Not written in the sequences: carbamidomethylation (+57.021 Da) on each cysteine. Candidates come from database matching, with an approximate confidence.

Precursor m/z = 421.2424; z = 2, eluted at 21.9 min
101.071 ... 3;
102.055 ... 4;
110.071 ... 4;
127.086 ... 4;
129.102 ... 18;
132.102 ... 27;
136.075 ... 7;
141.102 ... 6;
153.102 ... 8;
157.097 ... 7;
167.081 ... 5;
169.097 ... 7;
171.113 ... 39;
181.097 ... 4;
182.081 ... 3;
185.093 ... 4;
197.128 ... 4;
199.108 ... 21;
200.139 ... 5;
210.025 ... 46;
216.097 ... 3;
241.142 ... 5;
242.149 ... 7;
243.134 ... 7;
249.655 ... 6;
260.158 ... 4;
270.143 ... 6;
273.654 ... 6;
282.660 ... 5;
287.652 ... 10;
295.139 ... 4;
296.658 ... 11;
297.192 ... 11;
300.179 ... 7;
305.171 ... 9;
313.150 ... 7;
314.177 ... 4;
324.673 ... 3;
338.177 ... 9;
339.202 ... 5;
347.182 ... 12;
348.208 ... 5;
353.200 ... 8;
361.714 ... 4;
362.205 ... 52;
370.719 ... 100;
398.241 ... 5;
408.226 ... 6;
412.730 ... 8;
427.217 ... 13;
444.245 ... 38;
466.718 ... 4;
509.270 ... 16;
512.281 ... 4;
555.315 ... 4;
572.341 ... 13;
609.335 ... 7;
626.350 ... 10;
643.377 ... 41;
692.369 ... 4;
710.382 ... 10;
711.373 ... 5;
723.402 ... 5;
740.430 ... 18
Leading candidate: TPAKPSQL (confident, 99%)
Modifications: none
Chemical formula: C37H64N10O12
Calculated monoisotopic mass: 840.4705 Da
Matched intensity: 70%
Stretches of unproven order: P5-S6
Peak assignments: 370.72 y(7)++ | 362.21 y(7)-NH3++ | 643.38 y(6) | 171.11 a(2) | 444.25 y(4) | 132.10 y(1) | 199.11 b(2) | 740.43 y(7) | 427.22 y(4)-NH3 | 572.34 y(5) | 347.18 b(7)-NH3++ | 297.19 PAK internal | 710.38 b(7) | 626.35 y(6)-NH3 | 412.73 p-NH3++ | 243.13 y(2)-NH3 | 242.15 a(3) | 157.10 PS-CO internal | 609.34 PAKPSQ internal | 313.15 PSQ internal | 169.10 PA internal | 141.10 PA-CO internal | 270.14 b(3) | 723.40 y(7)-NH3 | 398.24 b(4) | 200.14 AK internal | 167.08 PS-H2O internal | 282.66 b(6)-H2O++ | 555.32 y(5)-NH3 | 361.71 y(7)-H2O++ | 260.16 y(2) | 295.14 PSQ-H2O internal | 185.09 PS internal | 692.37 b(7)-H2O | 181.10 b(2)-H2O | 101.07 Imm-Q | 216.10 SQ internal

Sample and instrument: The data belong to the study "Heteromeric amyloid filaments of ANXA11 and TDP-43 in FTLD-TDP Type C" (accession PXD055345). organism=Homo sapiens. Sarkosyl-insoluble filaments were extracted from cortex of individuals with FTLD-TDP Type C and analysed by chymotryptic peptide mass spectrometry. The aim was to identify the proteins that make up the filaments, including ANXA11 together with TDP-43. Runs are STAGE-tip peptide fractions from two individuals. Sample details: material: prefrontal cortex, sarkosyl-insoluble filament extract; clinical group: FTLD-TDP type C; extract: sarkosyl-insoluble, chymotrypsin digest; fraction: 1. enzyme=chymotrypsin. Instrument used: Q Exactive Plus. Fragmentation used: HCD.